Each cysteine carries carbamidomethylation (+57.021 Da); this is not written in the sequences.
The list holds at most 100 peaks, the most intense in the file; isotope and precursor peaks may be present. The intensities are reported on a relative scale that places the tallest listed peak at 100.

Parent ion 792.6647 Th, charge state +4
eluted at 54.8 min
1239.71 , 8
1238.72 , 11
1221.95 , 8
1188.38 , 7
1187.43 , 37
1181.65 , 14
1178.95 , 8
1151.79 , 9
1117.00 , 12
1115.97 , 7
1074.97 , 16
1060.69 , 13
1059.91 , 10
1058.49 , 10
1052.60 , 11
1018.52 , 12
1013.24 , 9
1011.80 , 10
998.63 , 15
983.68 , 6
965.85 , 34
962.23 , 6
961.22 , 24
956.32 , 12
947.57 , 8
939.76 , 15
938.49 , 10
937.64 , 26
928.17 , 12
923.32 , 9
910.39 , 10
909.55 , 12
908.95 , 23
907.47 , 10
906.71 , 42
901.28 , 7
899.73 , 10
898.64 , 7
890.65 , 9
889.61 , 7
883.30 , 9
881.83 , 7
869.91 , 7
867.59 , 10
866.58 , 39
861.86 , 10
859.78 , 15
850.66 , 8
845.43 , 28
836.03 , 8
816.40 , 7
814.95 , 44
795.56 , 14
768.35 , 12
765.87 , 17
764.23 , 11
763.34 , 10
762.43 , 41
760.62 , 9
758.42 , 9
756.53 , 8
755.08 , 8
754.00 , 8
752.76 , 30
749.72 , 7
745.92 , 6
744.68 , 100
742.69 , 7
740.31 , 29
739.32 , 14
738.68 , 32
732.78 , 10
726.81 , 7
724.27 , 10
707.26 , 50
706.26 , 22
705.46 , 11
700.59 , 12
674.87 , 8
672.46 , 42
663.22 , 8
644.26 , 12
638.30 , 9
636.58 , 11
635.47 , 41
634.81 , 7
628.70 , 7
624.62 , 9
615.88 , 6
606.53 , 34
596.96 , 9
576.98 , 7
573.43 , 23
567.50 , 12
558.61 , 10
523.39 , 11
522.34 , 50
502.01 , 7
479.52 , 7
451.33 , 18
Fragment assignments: 451.33 = y3, 522.34 = y4, 635.47 = y5, 795.56 = y6, 866.58 = y7, 937.64 = y8, 1052.60 = y9, 1181.65 = y10, 1238.72 = y11, 705.46 = b6, 624.62 = b11++, 859.78 = b15++, 606.53 = b16+++, 965.85 = b17++, 744.68 = b20+++, 1151.79 = b21++, 1187.43 = b22++, 906.71 = b25+++, 889.61 = b8-H2O, 961.22 = y17++ or b26+++, 523.39 = y4 isotope, 636.58 = y5 isotope, 867.59 = y7 isotope, 938.49 = y8 isotope, 1239.71 = y11 isotope
Top candidate: [+27.9949]-NSKPIHTTILNPHVHVIGEDAACIAYIR - 0.30; alternatively NS[+27.9949]KPIHTTILNPHVHVIGEDAACIAYIR - 0.25; alternatively NSKPIHTT[+27.9949]ILNPHVHVIGEDAACIAYIR - 0.10; alternatively NSKPIHT[+27.9949]TILNPHVHVIGEDAACIAYIR - 0.10
Localization is not certain.
Neutral mass: 3166.630 Da

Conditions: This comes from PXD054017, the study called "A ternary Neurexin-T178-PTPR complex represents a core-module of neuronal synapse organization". Species listed for the study: Mus musculus and Rattus norvegicus. The peptides come from proteins digested with trypsin. Fragmentation = CID. MS2 resolution: low (0.5 m/z tolerance).